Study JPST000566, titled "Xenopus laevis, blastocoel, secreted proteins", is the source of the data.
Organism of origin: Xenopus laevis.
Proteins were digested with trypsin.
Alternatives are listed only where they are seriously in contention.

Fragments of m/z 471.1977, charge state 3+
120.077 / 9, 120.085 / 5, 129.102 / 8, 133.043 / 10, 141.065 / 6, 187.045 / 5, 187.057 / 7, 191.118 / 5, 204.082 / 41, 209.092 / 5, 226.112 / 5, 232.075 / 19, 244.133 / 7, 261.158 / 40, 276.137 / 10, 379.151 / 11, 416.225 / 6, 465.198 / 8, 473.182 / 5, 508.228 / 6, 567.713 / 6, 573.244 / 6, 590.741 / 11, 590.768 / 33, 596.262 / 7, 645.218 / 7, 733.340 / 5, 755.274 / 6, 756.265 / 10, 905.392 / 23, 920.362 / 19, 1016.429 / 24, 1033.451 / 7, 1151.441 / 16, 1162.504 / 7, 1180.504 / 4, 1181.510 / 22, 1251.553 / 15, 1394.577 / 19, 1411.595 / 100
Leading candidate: C[Carbamidomethyl]AFQGDHGYDNK
ID confidence: 0.99
Formula: C59H82N18O21S; Calculated mass: 1410.5623 Da; Precursor error: +6.4 ppm; Explained intensity: 74%; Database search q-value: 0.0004; Measured neutral mass: 1410.571 Da; Residues whose order the peaks leave open: G5-D6, G8-D10, N11-K12
Peak identities: y2 at 261.158 | y5 at 596.262 | y6 at 733.340 | y8 at 905.392 | y9 at 1033.451 | y10 at 1180.504 | y10(2+) at 590.768 | y11 at 1251.553 | b2 at 232.075 | b3 at 379.151 | b10 at 1151.441 | y1-H2O at 129.102 | y2-NH3 at 244.133 | y9-NH3 at 1016.429 | y9-H2O(2+) at 508.228 | y10-H2O at 1162.504 | b10-NH3(2+) at 567.713 | a1 at 133.043 | a2 at 204.082 | prec-H2O(3+) at 465.198 | prec at 1411.595 | int. FQ at 276.137 | int. DHGY at 473.182 | imm. F at 120.085